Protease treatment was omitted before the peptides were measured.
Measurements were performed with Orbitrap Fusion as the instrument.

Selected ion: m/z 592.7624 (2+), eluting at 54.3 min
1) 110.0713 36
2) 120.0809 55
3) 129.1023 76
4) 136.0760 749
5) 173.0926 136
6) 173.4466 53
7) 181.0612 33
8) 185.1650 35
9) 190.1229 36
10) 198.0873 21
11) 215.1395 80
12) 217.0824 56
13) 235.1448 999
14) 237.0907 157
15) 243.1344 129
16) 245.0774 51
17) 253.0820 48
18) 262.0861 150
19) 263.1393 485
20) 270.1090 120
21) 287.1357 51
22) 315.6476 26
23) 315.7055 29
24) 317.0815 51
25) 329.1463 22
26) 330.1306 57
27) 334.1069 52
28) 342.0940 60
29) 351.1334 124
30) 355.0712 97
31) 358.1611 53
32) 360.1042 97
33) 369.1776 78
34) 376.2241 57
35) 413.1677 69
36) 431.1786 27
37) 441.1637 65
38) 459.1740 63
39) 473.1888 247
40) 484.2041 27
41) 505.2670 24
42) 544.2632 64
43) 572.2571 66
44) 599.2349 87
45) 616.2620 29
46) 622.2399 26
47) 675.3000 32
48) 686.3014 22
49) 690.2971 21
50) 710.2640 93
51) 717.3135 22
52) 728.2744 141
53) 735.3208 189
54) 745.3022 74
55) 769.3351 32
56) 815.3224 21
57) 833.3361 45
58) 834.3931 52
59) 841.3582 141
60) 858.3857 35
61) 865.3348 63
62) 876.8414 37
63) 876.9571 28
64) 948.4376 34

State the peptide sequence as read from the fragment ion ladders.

Charge 2+ and m/z 592.7624 put the neutral mass of the precursor at 1183.510 Da.

For the b series, read from the N-terminus and start from a proton (1.007):
b2 263.1393: +262.1320 = perhaps V + Y (order unknown)
b3 376.2241: +113.0848 = L/I
b4 505.2670: +129.0429 = E
b6 735.3208: +230.0538 = a mass that would fit D + D
b7 834.3931: +99.0723 = V
b8 948.4376: +114.0445 = N
From: last b ion; to: whole peptide (MH+ - H2O); difference: 218.07 = perhaps A + M(+15.99), or M + S (order unknown)

That gives [gap 262.1320]LE[gap 230.0538]VN[gap 218.07]; these steps do not settle the rest. L stands for leucine or isoleucine, which have the same mass.

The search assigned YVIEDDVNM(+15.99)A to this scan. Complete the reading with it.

262.1320 = YV (calculated 262.132)
230.0538 = DD (calculated 230.054)
218.07 = M(+15.99)A (calculated 218.073)
Peptide mass: 1183.507 Da (calculated).

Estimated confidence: 99%
Fragment ions: 237.0907 -> y2 | 351.1334 -> y3 | 263.1393 -> b2 | 376.2241 -> b3 | 505.2670 -> b4 | 735.3208 -> b6 | 834.3931 -> b7 | 948.4376 -> b8 | 173.0926 -> y2-CH4SO | 287.1357 -> y3-CH4SO | 334.1069 -> y3-NH3 | 616.2620 -> y6-CH4SO | 745.3022 -> y7-CH4SO | 858.3857 -> y8-CH4SO | 717.3135 -> b6-H2O | 235.1448 -> a2 | 215.1395 -> int(IE-CO) | 217.0824 -> int(ED-CO) | 243.1344 -> int(IE) | 245.0774 -> int(ED) | 262.0861 -> int(NM(+15.99)) | 329.1463 -> int(DVN) | 330.1306 -> int(DDV) | 342.0940 -> int(EDD-H2O) | 358.1611 -> int(IED) | 360.1042 -> int(EDD) | 459.1740 -> int(EDDV) | 473.1888 -> int(IEDD) | 136.0760 -> imm. Y